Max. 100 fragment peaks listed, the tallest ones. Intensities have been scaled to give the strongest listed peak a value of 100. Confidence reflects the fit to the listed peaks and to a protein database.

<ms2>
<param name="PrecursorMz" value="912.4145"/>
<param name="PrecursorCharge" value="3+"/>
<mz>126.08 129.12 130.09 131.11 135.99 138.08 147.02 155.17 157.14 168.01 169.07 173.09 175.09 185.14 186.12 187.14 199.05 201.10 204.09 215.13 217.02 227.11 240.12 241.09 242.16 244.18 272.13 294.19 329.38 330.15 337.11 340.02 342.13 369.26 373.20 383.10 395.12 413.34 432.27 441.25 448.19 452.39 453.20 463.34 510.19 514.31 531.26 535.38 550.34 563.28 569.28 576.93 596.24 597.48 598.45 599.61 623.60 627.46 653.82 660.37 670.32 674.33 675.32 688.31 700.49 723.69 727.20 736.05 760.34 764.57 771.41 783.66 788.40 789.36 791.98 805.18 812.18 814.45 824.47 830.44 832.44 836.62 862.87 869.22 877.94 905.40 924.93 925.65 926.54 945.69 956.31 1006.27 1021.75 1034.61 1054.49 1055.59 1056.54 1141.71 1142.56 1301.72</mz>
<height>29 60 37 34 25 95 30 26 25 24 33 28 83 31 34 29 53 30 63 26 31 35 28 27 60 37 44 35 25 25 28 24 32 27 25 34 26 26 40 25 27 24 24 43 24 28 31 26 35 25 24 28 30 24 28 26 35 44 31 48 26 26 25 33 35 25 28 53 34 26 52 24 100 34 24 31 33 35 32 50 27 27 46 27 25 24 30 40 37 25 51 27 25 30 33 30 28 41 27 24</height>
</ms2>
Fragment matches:
788.40 → y(7)
175.09 → y(1)
242.16 → b(2)
736.05 → y(13)²⁺
660.37 → y(6)
1141.71 → y(10)
432.27 → y(4)
925.65 → b(17)-H3PO4²⁺ or y(8)
789.36 → y(7) iso1
1054.49 → y(9)
531.26 → y(5)
1034.61 → y(18)²⁺
514.31 → y(5)-NH3
576.93 → b(10)²⁺
1142.56 → y(10) iso1
832.44 → b(15)-H2O²⁺ or y(22)³⁺
157.14 → y(1)-H2O
Sequence: LQSATS(ph)HESMLTDLSEHQEVASVR
Conf.: less likely
Other possibilities: LQSAT(ph)SHESMLTDLSEHQEVASVR (less likely); LQS(ph)ATSHESMLTDLSEHQEVASVR (less likely); LQSATSHES(ph)MLTDLSEHQEVASVR (less likely)
Localization is not certain.
From protein: Rho GTPase-activating protein 7 (Dlc1, Q9R0Z9) | Position in protein: 135-158 | Observed mass: 2734.222 Da

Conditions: Sample organism: Mus musculus. Run on Orbitrap Fusion Lumos. Fragment masses are of low resolution, good to about 0.5 m/z.